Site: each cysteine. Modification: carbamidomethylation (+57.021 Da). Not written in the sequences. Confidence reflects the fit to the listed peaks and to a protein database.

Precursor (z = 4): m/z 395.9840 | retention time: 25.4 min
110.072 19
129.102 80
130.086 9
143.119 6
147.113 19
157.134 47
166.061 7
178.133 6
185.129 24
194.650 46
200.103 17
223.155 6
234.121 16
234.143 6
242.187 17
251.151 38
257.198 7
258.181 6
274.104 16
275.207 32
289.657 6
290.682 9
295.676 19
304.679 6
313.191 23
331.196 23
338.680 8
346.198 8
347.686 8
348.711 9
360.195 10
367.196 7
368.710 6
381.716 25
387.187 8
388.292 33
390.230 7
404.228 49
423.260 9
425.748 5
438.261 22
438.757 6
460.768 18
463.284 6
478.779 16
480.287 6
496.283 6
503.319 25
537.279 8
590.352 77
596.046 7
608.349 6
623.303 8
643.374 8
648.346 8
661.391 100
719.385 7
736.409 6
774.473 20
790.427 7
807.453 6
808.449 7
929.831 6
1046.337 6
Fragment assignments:
- 110.072: immonium H
- 129.102: y1-H2O
- 130.086: y1-NH3
- 147.113: y1
- 157.134: internal AL-CO
- 185.129: internal AL
- 194.650: y3 2+
- 200.103: internal AQ
- 223.155: a2
- 242.187: internal LK
- 251.151: b2
- 257.198: y2-H2O
- 258.181: y2-NH3
- 274.104: internal ASD
- 275.207: y2
- 295.676: y5 2+
- 304.679: b6 2+
- 331.196: y6 2+
- 360.195: b7-NH3 2+
- 368.710: b7 2+
- 387.187: internal LASD
- 388.292: y3
- 404.228: b8 2+
- 423.260: y8 2+
- 460.768: b9 2+
- 478.779: y9-NH3 2+
- 496.283: b10 2+
- 503.319: y4
- 590.352: y5
- 608.349: b6
- 643.374: y6-H2O
- 661.391: y6
- 719.385: b7-NH3
- 736.409: b7
- 774.473: y7
- 790.427: b8-NH3
- 807.453: b8
Plausible peptides:
1. LHKSAAQALASDLKK (prob. 0.99)
Modified residues: none
Formula: C69H121N21O21
Theoretical neutral mass: 1579.9046 Da
Taxon: Homo sapiens
Stretches of unproven order: L1-H2, K3-A6

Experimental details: Derived from Homo sapiens. Proteins were cut into peptides with trypsin. Fragmentation: HCD.